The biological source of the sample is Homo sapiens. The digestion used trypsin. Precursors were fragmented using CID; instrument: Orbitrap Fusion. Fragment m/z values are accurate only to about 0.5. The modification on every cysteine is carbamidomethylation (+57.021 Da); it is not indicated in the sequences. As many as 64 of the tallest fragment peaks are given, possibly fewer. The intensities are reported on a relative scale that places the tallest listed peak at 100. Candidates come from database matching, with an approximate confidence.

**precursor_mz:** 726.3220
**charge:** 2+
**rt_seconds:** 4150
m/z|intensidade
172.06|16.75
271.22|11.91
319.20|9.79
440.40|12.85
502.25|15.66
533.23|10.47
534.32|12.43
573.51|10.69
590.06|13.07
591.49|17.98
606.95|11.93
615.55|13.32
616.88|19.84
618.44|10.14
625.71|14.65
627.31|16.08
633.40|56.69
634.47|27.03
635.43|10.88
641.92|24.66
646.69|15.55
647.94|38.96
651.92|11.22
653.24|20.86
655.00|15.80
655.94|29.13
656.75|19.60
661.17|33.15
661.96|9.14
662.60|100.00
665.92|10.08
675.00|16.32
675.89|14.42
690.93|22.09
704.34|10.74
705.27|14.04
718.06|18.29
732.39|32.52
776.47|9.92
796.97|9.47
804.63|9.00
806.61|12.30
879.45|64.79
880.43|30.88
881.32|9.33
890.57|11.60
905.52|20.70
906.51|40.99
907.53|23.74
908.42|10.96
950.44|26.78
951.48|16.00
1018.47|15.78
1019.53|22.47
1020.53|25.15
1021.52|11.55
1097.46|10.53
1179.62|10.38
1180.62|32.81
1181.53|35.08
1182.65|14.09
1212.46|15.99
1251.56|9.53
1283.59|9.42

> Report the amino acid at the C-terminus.
R (arginine).

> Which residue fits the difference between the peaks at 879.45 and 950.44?
The peaks are 70.99 apart, matching alanine (A) with residue mass 71.04.

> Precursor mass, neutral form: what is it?
1450.629 Da, found by subtracting 1.00728 from the m/z and multiplying the difference by 2.

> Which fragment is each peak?
879.45 (y7); 633.40 (y11-H2O 2+); 880.43 (y7 M+1); 950.44 (y8); 690.93 (y12 2+); 653.24 (y5); 951.48 (y8 M+1); 1212.46 (y10); 502.25 (b5); 440.40 (y7 2+); 606.95 (y10 2+); 1097.46 (y9); 1283.59 (y11)

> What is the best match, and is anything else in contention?
APADFAPECFNGR
Estimated confidence: almost certain

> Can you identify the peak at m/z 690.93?
The peak at m/z 690.93 is the ion y12 2+, which here means the last 12 residues (PADFAPECFNGR), charge 2+.

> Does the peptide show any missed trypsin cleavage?
No.

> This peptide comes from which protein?
DNA-directed RNA polymerase I subunit RPA34 (POLR1G, O15446), residues 47 to 59.

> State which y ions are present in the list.
y5, y7, y8, y9, y10, y11 and y12.